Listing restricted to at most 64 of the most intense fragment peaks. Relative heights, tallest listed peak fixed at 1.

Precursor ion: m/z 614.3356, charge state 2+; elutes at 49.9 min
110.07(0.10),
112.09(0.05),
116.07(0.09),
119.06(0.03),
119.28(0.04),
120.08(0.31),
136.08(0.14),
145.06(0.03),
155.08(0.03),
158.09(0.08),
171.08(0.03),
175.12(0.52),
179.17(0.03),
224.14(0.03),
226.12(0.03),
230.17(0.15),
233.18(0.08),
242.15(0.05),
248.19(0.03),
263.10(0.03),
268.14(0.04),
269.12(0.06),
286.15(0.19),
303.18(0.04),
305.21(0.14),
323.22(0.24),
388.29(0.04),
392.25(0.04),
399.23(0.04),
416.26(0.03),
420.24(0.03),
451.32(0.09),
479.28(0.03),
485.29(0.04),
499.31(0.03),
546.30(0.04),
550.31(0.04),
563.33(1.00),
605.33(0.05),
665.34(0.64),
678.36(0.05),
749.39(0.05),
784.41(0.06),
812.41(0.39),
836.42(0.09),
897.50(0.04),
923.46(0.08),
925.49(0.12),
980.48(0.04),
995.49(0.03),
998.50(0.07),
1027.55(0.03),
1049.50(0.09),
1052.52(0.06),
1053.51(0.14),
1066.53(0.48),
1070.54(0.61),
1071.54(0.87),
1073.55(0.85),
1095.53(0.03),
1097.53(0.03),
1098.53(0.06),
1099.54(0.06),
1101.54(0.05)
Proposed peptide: [+304.2071]-SSADFLQR
Reliability: 99%
Close rivals: none in contention
PTMs: a TMTpro tag on the N-terminus; Precursor mass error: -1.1 ppm; Matched intensity: 45%; Backbone bonds with an ion: 7 of 7; Protein match: Neurogenic locus notch homolog protein 3 (NOTCH3, Q9UM47); Organism: Homo sapiens; Order not shown by the fragments: none
Fragment assignments:
| m/z | ion |
|---|---|
| 563.33 | y4 |
| 665.34 | b4 |
| 175.12 | y1 |
| 812.41 | b5 |
| 120.08 | imm(F) |
| 286.15 | y2-NH3 |
| 305.21 | tag ion |
| 925.49 | b6 |
| 836.42 | y7 |
| 158.09 | y1-NH3 |
| 784.41 | a5 |
| 749.39 | y6 |
| 678.36 | y5 |
| 605.33 | precursor-H2O++ |
| 242.15 | int LQ |
| 112.09 | imm(R-NH3) |
| 399.23 | y3-NH3 |
| 392.25 | b1 |
| 303.18 | y2 |
| 550.31 | b3 |
| 546.30 | y4-NH3 |
| 897.50 | a6 |
| 416.26 | y3 |
| 263.10 | int DF |
| 479.28 | b2 |

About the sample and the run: In terms of species, the sample is from Homo sapiens. The proteins underwent trypsin digestion. Acquisition: HCD on Orbitrap Exploris 480.